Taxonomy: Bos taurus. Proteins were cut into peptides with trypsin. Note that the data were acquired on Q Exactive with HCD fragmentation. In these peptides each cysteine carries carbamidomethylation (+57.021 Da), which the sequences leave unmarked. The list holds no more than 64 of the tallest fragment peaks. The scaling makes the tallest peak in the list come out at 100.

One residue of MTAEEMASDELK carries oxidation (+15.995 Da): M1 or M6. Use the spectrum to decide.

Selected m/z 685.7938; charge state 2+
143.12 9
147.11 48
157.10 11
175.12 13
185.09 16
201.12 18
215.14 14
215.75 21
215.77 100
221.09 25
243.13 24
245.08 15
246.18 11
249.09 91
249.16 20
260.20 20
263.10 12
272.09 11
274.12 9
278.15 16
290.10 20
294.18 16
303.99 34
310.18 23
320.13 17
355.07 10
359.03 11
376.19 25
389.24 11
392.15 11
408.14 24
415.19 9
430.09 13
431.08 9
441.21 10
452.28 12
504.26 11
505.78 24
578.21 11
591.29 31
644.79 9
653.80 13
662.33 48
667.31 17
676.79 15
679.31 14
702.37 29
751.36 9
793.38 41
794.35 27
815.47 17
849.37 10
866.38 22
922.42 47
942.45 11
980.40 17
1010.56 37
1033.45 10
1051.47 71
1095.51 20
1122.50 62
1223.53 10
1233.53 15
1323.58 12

The residue carrying it is M1: M[Oxidation]TAEEMASDELK. Putting the modification on M1 matches b2 at 249.09, y9 at 1051.47 and y10 at 1122.50; putting it on M6 does not.

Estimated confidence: 99%
Assigned peaks:
mz,ion
147.11,y1
185.09,b2-CH4SO
215.14,internal-EL-CO
221.09,a2
243.13,internal-EL
245.08,internal-DE
249.09,b2
260.20,y2
320.13,b3
389.24,y3
504.26,y4
578.21,b5
591.29,y5
653.80,prec-CH4SO++
662.33,y6
676.79,prec-H2O++
793.38,y7
922.42,y8
1033.45,y9-H2O
1051.47,y9
1122.50,y10
1223.53,y11